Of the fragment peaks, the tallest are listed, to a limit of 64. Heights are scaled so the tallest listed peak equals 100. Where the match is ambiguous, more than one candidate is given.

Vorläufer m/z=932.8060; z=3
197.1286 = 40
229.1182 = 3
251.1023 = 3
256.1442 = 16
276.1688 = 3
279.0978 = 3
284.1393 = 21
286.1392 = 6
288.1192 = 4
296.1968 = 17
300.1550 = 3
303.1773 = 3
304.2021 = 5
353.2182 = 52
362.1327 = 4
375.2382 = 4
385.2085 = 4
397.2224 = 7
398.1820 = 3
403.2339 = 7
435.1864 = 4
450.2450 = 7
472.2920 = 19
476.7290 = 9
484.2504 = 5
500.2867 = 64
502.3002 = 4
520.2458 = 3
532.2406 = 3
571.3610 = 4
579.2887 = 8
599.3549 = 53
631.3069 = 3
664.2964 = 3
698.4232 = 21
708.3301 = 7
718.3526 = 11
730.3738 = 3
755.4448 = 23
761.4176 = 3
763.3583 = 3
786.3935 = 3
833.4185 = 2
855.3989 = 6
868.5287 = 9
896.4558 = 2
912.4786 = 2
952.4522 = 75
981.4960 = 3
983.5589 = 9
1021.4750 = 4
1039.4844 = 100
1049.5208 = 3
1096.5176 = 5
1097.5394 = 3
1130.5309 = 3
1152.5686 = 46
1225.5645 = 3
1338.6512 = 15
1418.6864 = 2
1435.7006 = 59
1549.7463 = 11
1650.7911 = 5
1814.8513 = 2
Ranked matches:
  (+26.02)-VAVGFVVGLDYTNPWLSPFEEFQR	90%
Theoretical neutral mass: 2795.3959 Da; Mass error: +0.1 ppm; Intensity explained: 89%; Backbone bonds with an ion: 21 of 23; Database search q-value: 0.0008; Source protein: Electron transfer flavoprotein-ubiquinone oxidoreductase (fixC, Q0KC07); Protein positions: 267-290; Precursor neutral mass: 2795.396 Da; Order taken from the database: V1-A2, Q23-R24
Peak identities:
mz,ion
197.1286,b2
229.1182,internal-LD
251.1023,internal-DY-CO
256.1442,internal-PW-CO
279.0978,internal-DY
284.1393,internal-PW
286.1392,internal-GLD
296.1968,b3
303.1773,y2
353.2182,b4
385.2085,internal-VGLD
397.2224,internal-PWL
398.1820,internal-NPW
403.2339,internal-VGFV
450.2450,y3
472.2920,a5
476.7290,y7++
500.2867,b5
520.2458,y8++
571.3610,a6
579.2887,y4
599.3549,b6
698.4232,b7
708.3301,y5
718.3526,y11++
755.4448,b8
855.3989,y6
868.5287,b9
952.4522,y7
983.5589,b10
1039.4844,y8
1152.5686,y9
1338.6512,y10
1435.7006,y11
1549.7463,y12
1650.7911,y13

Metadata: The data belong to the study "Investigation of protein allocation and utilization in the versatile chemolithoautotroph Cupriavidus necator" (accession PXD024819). Sample: Cupriavidus necator H16. Sample conditions: strain: H16 (DSM 428); genome: GCA_000009285.2; material: whole cells; setting: chemostat steady state; medium: minimal medium, ammonium limitation (fructose carbon source); dilution rate: 0.20 per hour. The protease used was trypsin. Mass spectrometer Q Exactive HF, fragmentation HCD.